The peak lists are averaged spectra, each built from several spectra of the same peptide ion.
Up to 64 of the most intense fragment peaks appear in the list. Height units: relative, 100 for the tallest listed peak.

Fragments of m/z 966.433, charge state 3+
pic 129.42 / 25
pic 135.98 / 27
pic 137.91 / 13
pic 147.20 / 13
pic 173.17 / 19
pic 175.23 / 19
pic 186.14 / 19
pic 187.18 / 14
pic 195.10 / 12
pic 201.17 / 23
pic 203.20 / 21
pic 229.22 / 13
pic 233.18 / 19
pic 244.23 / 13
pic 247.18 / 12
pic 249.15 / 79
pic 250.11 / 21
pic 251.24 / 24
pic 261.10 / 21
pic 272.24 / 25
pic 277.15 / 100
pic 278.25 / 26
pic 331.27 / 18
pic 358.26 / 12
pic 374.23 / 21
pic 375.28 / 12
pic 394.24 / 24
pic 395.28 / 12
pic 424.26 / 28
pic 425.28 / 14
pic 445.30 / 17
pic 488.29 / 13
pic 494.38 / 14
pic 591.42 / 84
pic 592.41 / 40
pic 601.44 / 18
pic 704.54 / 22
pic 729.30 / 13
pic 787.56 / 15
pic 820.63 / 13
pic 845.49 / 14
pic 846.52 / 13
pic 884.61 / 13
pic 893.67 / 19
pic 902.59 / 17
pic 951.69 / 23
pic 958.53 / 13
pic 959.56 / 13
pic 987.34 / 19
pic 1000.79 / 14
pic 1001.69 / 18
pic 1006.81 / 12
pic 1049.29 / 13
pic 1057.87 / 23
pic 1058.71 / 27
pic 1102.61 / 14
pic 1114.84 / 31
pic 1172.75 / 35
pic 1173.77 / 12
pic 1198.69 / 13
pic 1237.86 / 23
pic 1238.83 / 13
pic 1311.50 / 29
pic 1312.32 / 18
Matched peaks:
  277.15 b2
  591.42 y5
  249.15 a2
  592.41 y5 iso1
  1114.84 y19++
  1311.50 y22++
  424.26 b3
  135.98 Imm-Y
  201.17 y2-NH3
  1237.86 y21++
  704.54 y6
  893.67 y15++
  331.27 y3
  1000.79 y17++
  494.38 y4
  147.20 y1
  729.30 y12++
Best hit: FEFMDLN[Deamidated]VDEAEHSMEMHLPYLAK
Probability correct: 0.99
Modified residues: deamidation on N7
Elemental formula: C129H189N29O41S3
Monoisotopic mass: 2896.2758 Da
Residues whose order the peaks leave open: F1-E2, M4-D5, L6-N7, V8-D9, E10-E12, H13-H18, L22-A23

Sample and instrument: In terms of species, the sample is from Zea mays. Fragmentation mode: HCD. MS2 resolution: low (0.5 m/z tolerance).